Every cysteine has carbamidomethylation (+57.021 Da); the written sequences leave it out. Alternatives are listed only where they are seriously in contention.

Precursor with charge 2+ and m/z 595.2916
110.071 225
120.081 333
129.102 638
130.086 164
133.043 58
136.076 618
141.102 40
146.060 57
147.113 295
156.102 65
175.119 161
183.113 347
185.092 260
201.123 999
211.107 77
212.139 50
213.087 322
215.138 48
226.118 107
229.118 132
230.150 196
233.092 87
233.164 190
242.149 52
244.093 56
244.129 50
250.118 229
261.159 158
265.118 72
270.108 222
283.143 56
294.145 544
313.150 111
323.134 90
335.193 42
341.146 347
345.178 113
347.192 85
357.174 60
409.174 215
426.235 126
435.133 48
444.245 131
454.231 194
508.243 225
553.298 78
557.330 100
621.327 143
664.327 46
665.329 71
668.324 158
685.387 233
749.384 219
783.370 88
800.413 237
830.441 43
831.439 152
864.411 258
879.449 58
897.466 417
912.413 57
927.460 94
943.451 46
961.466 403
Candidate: EVPDGAIVDM[+15.9949]K (0.99)
Mods: oxidation on M10
Precursor error: -0.8 ppm
Share of listed intensity explained: 59%
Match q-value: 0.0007
Ion assignments: 201.123 a2, 129.102 y1-H2O, 294.145 y2, 897.466 y9-CH4SO, 961.466 y9, 341.146 int. PDGA, 147.113 y1, 864.411 y8, 800.413 y8-CH4SO, 685.387 y7-CH4SO, 508.243 y4, 270.108 int. PDG, 749.384 y7, 409.174 y3, 230.150 y2-CH4SO, 454.231 int. PDGAI, 130.086 y1-NH3, 621.327 y5, 229.118 b2, 444.245 y4-CH4SO, 345.178 y3-CH4SO, 557.330 y5-CH4SO, 553.298 int. PDGAIV, 211.107 b2-H2O, 357.174 int. DGAI, 244.093 int. DGA, 242.149 int. GAI, 664.327 b7-H2O, 943.451 y9-H2O

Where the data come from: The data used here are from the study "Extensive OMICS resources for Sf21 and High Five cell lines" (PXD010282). Species listed for the study: Spodoptera frugiperda and Trichoplusia ni. Protein digestion was performed with trypsin. Where isotope peaks gave a fragment's charge, it was converted to its singly charged m/z.